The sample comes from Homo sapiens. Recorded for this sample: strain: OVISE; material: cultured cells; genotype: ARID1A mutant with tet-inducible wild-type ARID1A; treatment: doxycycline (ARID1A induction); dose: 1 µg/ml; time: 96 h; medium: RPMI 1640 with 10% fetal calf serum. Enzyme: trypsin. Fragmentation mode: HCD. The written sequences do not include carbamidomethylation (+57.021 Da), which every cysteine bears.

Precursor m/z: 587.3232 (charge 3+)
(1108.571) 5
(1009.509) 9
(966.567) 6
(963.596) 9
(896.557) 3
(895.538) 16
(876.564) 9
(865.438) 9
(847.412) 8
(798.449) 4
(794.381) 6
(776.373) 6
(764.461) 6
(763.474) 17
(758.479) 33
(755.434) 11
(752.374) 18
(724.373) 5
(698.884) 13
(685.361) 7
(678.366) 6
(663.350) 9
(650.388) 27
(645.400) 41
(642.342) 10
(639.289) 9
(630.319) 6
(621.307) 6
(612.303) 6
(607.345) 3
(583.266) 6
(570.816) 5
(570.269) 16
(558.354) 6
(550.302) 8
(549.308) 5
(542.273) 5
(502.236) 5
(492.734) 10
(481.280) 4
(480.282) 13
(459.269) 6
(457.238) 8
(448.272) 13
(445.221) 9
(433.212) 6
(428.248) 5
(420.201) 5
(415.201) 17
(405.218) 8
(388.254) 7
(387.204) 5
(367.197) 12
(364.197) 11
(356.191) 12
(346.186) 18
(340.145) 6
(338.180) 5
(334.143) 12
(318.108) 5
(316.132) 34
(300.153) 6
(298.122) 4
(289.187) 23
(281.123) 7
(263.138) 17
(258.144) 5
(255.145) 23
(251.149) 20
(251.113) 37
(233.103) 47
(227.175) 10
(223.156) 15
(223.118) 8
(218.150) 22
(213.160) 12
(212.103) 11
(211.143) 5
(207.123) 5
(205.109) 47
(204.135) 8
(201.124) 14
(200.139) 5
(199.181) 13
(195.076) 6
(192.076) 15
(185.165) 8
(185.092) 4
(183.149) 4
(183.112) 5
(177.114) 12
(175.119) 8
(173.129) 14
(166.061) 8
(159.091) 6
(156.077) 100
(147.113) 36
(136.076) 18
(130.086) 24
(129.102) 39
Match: (ac)-AHLLADMAHISGLVAAK 0.99
Modifications: acetylation on the N-terminus | Chemical formula: C78H130N22O22S | Calculated mass: 1758.9451 Da | Precursor mass error: +1.5 ppm | Measured neutral mass: 1758.948 Da
Matched peaks:
- 147.113: y1+
- 218.150: y2+
- 289.187: y3+
- 388.254: y4+
- 558.354: y6+
- 645.400: y7+
- 758.479: y8+
- 895.538: y9+
- 448.272: y9++
- 966.567: y10+
- 549.308: y11++
- 642.342: y13++
- 698.884: y14++
- 755.434: y15++
- 251.113: b2+
- 364.197: b3+
- 663.350: b6+
- 794.381: b7+
- 865.438: b8+
- 433.212: b8++
- 630.319: b12++
- 129.102: y1-H2O+
- 130.086: y1-NH3+
- 200.139: y2-H2O+
- 201.124: y2-NH3+
- 233.103: b2-H2O+
- 346.186: b3-H2O+
- 459.269: b4-H2O+
- 776.373: b7-H2O+
- 847.412: b8-H2O+
- 492.734: b9-H2O++
- 621.307: b12-H2O++
- 223.118: a2+
- 258.144: internal-ISG
- 300.153: internal-LAD
- 338.180: internal-HIS
- 340.145: internal-MAH